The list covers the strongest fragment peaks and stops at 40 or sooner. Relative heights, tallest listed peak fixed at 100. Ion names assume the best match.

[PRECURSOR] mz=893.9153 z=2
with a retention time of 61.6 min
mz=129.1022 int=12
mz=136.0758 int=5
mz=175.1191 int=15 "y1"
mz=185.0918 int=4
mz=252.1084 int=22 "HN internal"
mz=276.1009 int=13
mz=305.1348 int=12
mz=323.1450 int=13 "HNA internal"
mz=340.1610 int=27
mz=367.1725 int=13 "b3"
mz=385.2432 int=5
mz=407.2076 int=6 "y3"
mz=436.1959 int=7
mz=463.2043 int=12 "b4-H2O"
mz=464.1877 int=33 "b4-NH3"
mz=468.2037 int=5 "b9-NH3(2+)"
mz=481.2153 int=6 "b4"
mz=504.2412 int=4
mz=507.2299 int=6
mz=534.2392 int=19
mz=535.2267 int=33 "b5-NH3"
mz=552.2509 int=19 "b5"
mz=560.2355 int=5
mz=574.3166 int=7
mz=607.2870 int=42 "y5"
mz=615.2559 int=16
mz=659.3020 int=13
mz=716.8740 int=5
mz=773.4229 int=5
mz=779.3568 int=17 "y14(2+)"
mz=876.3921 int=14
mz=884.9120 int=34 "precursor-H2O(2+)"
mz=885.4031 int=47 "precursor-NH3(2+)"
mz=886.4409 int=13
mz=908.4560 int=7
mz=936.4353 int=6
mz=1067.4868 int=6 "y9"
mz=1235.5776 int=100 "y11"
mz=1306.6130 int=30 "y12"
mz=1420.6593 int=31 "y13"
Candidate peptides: {"QTHNAPAMTLDAEMTR": "99%"}
Chemical formula: C72H119N23O26S2
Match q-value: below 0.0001
From protein: ShKT domain-containing protein (NEMVEDRAFT_v1g239871, A7RPY1)
Protein's organism: Nematostella vectensis
Order not fixed by the main ion series: Q1-T2, P6-A7, M8-D11, A12-E13, M14-T15

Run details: Organism(s): Nematostella vectensis. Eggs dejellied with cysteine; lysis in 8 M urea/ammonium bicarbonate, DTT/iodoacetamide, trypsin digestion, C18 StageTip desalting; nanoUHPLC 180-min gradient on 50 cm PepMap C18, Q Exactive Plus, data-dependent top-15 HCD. Digestion of the proteins employed trypsin. The peptide ions were fragmented by HCD.